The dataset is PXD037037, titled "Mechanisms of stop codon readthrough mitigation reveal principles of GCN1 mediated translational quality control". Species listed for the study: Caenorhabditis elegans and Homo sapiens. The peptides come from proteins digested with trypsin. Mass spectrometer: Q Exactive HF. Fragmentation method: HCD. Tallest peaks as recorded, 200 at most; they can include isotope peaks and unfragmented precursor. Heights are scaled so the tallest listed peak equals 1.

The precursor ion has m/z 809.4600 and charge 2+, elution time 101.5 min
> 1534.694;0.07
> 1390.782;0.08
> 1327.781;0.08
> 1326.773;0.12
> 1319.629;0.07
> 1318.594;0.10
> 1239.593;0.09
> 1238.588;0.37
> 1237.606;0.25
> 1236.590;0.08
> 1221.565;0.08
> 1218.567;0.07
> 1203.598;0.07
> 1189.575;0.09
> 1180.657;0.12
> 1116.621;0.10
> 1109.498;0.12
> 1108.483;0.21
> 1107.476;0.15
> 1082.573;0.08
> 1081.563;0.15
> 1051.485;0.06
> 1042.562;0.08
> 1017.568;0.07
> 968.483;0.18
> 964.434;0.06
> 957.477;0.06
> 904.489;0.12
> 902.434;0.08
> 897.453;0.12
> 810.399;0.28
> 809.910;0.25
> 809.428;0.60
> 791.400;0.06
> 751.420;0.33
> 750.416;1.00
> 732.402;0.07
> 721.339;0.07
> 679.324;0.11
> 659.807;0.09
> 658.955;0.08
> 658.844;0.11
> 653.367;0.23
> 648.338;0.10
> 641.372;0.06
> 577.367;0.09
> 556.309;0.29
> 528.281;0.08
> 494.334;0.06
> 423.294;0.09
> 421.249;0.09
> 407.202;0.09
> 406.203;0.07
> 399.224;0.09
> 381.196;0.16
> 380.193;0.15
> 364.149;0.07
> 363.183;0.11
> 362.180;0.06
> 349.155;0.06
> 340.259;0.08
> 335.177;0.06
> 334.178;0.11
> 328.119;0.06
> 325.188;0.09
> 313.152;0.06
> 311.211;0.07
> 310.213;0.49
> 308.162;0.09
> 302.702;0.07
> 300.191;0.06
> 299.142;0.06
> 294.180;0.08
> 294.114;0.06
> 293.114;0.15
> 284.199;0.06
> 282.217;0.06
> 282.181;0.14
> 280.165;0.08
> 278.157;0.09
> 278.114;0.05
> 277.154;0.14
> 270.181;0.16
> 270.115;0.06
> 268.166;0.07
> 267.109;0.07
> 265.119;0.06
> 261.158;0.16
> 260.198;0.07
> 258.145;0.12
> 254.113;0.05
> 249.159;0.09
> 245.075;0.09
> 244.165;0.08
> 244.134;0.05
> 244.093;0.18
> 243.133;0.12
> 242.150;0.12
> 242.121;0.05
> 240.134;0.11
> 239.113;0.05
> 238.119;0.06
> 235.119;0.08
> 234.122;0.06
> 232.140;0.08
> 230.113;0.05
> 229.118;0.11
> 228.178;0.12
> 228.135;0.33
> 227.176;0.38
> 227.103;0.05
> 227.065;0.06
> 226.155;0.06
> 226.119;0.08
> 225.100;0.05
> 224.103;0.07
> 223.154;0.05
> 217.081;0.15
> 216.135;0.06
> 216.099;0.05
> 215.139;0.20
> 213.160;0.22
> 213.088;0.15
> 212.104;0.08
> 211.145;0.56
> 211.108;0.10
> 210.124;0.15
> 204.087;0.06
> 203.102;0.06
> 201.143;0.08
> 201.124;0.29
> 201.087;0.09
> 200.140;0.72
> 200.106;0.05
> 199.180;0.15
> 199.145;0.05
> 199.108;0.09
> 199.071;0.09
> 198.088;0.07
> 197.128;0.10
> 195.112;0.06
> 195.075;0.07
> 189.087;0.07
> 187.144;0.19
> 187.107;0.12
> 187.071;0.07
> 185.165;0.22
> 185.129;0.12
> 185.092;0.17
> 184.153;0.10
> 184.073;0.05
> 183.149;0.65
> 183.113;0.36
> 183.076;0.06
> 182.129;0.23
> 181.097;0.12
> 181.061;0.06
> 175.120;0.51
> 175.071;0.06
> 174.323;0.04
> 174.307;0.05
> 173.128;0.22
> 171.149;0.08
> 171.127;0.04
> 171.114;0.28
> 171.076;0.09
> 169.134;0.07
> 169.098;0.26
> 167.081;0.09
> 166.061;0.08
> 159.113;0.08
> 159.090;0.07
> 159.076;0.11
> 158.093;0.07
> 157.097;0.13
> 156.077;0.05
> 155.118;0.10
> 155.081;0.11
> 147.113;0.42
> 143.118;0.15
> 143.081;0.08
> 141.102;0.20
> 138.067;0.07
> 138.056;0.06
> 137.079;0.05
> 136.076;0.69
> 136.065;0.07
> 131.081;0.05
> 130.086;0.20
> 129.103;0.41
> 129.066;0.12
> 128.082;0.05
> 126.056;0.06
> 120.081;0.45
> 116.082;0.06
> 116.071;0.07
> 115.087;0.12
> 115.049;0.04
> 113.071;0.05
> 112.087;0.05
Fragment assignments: 147.113 -> y1 | 556.309 -> y5 | 653.367 -> y6 | 750.416 -> y7 | 897.453 -> y8 | 968.483 -> y9 | 1081.563 -> y10 | 1180.657 -> y11 | 1390.782 -> y13 | 228.135 -> b2 | 325.188 -> b3 | 129.103 -> y1-H2O | 130.086 -> y1-NH3 | 258.145 -> y2-NH3 | 732.402 -> y7-H2O | 904.489 -> y9-CH4SO | 1017.568 -> y10-CH4SO | 1326.773 -> y13-CH4SO | 210.124 -> b2-H2O | 211.108 -> b2-NH3 | 308.162 -> b3-NH3 | 421.249 -> b4-NH3 | 200.140 -> a2 | 284.199 -> VIA internal | 310.213 -> VPI internal | 313.152 -> PSQ internal | 494.334 -> PIVIA internal | 641.372 -> PIVIAM[Oxidation] internal | 201.143 -> a2 13C | 751.420 -> y7 13C | 1082.573 -> y10 13C | 1327.781 -> y13-CH4SO 13C
Ranked matches:
1) QVPIVIAM[Oxidation]PPPPSQK, probability 0.99
Modifications: oxidation on M8
Calculated monoisotopic mass: 1616.8960 Da
Precursor error: +5.8 ppm
Matched intensity: 25%
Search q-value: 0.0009
Taxon: Caenorhabditis elegans